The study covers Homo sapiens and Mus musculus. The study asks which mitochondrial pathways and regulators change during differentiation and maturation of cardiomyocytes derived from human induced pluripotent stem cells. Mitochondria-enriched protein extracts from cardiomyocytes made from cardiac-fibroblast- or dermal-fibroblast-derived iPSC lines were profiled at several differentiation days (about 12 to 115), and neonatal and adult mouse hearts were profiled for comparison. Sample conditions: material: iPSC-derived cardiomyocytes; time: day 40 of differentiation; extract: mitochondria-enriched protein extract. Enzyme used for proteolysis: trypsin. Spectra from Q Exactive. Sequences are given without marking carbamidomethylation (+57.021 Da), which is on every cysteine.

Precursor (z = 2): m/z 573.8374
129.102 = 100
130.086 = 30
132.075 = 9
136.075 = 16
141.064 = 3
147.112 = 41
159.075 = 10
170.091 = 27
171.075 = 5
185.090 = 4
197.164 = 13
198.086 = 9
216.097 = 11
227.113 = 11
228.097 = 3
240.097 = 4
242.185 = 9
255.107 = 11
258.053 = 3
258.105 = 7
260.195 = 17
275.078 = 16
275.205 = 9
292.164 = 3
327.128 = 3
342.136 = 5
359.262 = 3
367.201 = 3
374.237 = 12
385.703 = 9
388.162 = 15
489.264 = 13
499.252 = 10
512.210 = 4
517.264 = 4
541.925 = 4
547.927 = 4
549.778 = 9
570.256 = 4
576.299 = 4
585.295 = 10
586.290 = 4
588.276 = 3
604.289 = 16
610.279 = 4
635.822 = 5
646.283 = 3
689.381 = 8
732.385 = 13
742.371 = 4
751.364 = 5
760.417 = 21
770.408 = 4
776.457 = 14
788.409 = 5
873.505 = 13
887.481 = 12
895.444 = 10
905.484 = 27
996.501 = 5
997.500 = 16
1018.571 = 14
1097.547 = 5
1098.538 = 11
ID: KIENTTTVLK, 99%
Precursor error: -4.7 ppm | Backbone bonds with an ion: 5 of 9 | Protein's organism: Homo sapiens | Residues the ladder does not order: E3-T7
Marked peaks:
129.102 = 100 [y1-H2O]
130.086 = 30 [y1-NH3]
132.075 = 9 [n/a]
136.075 = 16 [n/a]
141.064 = 3 [n/a]
147.112 = 41 [y1]
159.075 = 10 [n/a]
170.091 = 27 [n/a]
171.075 = 5 [n/a]
185.090 = 4 [n/a]
197.164 = 13 [n/a]
198.086 = 9 [n/a]
216.097 = 11 [n/a]
227.113 = 11 [n/a]
228.097 = 3 [n/a]
240.097 = 4 [n/a]
242.185 = 9 [b2]
255.107 = 11 [n/a]
258.053 = 3 [n/a]
258.105 = 7 [n/a]
260.195 = 17 [y2]
275.078 = 16 [n/a]
275.205 = 9 [n/a]
292.164 = 3 [n/a]
327.128 = 3 [n/a]
342.136 = 5 [n/a]
359.262 = 3 [y3]
367.201 = 3 [n/a]
374.237 = 12 [n/a]
385.703 = 9 [b7-H2O²⁺]
388.162 = 15 [n/a]
489.264 = 13 [n/a]
499.252 = 10 [n/a]
512.210 = 4 [n/a]
517.264 = 4 [n/a]
541.925 = 4 [n/a]
547.927 = 4 [n/a]
549.778 = 9 [n/a]
570.256 = 4 [n/a]
576.299 = 4 [n/a]
585.295 = 10 [n/a]
586.290 = 4 [n/a]
588.276 = 3 [n/a]
604.289 = 16 [n/a]
610.279 = 4 [n/a]
635.822 = 5 [n/a]
646.283 = 3 [n/a]
689.381 = 8 [n/a]
732.385 = 13 [n/a]
742.371 = 4 [n/a]
751.364 = 5 [n/a]
760.417 = 21 [a7]
770.408 = 4 [n/a]
776.457 = 14 [n/a]
788.409 = 5 [b7]
873.505 = 13 [n/a]
887.481 = 12 [b8]
895.444 = 10 [n/a]
905.484 = 27 [y8]
996.501 = 5 [n/a]
997.500 = 16 [n/a]
1018.571 = 14 [y9]
1097.547 = 5 [n/a]
1098.538 = 11 [n/a]